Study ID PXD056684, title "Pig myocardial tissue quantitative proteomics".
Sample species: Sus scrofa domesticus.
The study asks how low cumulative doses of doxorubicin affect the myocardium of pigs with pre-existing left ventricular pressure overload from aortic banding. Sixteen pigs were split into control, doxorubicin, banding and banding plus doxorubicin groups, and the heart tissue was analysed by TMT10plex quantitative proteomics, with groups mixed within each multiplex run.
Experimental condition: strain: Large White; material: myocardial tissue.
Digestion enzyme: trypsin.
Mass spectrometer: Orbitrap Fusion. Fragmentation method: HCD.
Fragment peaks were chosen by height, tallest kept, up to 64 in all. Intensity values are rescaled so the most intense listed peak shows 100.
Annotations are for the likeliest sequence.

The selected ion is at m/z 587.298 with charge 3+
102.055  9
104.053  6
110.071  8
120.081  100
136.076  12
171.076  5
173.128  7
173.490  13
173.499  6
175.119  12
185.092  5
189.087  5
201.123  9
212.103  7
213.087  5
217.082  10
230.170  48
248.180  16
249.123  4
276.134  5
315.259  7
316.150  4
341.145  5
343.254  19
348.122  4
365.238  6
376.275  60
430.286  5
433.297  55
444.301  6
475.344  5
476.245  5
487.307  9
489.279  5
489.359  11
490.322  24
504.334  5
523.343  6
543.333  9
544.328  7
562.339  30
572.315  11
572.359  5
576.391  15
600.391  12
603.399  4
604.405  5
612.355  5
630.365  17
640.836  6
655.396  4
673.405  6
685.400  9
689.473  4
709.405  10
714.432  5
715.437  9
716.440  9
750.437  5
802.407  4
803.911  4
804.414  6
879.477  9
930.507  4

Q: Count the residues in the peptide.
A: The peptide has 13 residues.

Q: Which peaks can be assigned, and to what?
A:
376.275: y1+
433.297: y2+
562.339: y3+
709.405: y4+
217.082: b2+
348.122: b3+
544.328: y3-H2O+
189.087: a2+
316.150: TVD internal
102.055: imm(E)
104.053: imm(M)
120.081: imm(F)
230.170: intact tag

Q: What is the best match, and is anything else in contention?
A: TDMFQTVDLFEGK[+229.1629]
P(correct): 99%

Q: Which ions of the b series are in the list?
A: b2 and b3.

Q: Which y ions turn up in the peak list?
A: y1, y2, y3 and y4.

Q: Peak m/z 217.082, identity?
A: For m/z 217.082, the assignment is b2+: the first 2 residues (TD), charge 1+.